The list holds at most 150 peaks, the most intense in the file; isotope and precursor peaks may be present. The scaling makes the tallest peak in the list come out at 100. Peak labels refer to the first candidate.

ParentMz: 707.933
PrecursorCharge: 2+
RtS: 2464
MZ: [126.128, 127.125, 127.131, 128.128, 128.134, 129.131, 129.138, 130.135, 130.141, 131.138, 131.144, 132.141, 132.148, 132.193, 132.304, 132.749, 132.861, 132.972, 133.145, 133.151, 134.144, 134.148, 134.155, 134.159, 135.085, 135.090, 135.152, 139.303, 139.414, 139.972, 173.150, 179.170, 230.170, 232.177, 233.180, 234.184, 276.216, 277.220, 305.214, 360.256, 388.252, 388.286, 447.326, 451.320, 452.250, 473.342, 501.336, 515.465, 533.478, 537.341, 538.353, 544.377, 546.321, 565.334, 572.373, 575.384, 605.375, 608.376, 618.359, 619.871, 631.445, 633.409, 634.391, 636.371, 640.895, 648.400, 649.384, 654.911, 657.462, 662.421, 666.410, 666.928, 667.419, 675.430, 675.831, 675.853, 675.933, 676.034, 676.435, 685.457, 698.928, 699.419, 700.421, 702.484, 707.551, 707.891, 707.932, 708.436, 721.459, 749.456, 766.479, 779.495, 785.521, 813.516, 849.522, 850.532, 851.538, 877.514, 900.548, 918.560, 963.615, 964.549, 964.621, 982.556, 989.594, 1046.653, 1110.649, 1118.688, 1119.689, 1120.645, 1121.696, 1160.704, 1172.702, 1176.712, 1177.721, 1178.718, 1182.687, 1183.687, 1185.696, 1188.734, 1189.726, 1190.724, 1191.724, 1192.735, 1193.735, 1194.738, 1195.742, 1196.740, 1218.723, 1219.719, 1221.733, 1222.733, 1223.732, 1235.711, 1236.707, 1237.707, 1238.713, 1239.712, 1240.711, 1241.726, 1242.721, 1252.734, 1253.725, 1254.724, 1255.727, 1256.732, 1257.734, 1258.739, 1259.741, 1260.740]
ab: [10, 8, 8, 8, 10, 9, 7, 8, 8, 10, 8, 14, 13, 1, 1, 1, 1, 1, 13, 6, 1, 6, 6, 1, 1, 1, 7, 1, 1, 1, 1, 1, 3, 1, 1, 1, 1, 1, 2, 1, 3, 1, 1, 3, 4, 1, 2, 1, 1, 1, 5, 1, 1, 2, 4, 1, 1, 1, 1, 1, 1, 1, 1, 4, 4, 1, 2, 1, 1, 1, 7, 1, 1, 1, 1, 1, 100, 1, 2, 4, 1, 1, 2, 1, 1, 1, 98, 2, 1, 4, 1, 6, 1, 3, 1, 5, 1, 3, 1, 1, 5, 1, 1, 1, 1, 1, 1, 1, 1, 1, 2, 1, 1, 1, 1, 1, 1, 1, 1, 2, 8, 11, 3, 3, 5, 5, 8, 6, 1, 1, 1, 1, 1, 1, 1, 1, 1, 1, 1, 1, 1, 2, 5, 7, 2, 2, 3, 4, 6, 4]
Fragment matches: 126.13 -> reporter, 127.13 -> reporter, 127.13 -> reporter, 128.13 -> reporter, 128.13 -> reporter, 129.13 -> reporter, 129.14 -> reporter, 130.14 -> reporter, 130.14 -> reporter, 131.14 -> reporter, 131.14 -> reporter, 132.14 -> reporter, 132.15 -> reporter, 133.15 -> reporter, 133.15 -> reporter, 134.14 -> reporter, 134.15 -> reporter, 134.16 -> reporter, 134.16 -> reporter, 135.15 -> reporter, 305.21 -> tag ion, 451.32 -> y1, 452.25 -> b1, 501.34 -> b2-CH4SO, 537.34 -> a2, 538.35 -> y2, 565.33 -> b2, 572.37 -> b3-CH4SO, 608.38 -> a3, 618.36 -> b3-H2O, 636.37 -> b3, 648.40 -> y3-H2O, 649.38 -> y3-NH3, 666.41 -> y3, 667.42 -> y3 iso1, 675.93 -> p-CH4SO 2+, 676.44 -> p-CH4SO 2+ iso1, 685.46 -> b4-CH4SO, 698.93 -> p-H2O 2+, 699.42 -> p-NH3 2+, 707.93 -> p 2+, 708.44 -> p 2+ iso1, 721.46 -> a4, 749.46 -> b4, 779.50 -> y4, 813.52 -> b5-CH4SO, 849.52 -> a5, 850.53 -> y5, 851.54 -> y5 iso1, 877.51 -> b5, 900.55 -> b6-CH4SO, 963.62 -> y6, 964.55 -> b6, 964.62 -> y6 iso1
Best candidate: [TMTpro]-M[Oxidation]LAIQSK[TMTpro]
Confidence: 99%
PTMs: a TMTpro tag on the N-terminus, oxidation on M1 and a TMTpro tag on K7
Formula: C50[13C]14H113N11[15N]4O17S
Calculated mass: 1413.8511 Da
Backbone bonds with an ion: 6 of 6
Protein: Tubulin beta-3 chain (Tubb3, Q9ERD7)
Position in protein: 330-336
Precursor neutral mass: 1413.851 Da
Termini: one end was not made by the enzyme

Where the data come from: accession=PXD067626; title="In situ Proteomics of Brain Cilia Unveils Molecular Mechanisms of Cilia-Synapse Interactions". Material from Mus musculus was analysed. Experimental condition: extract: streptavidin-enriched biotinylated proteins; fraction: fraction 11. Digestion: trypsin. Fragmentation was carried out by HCD.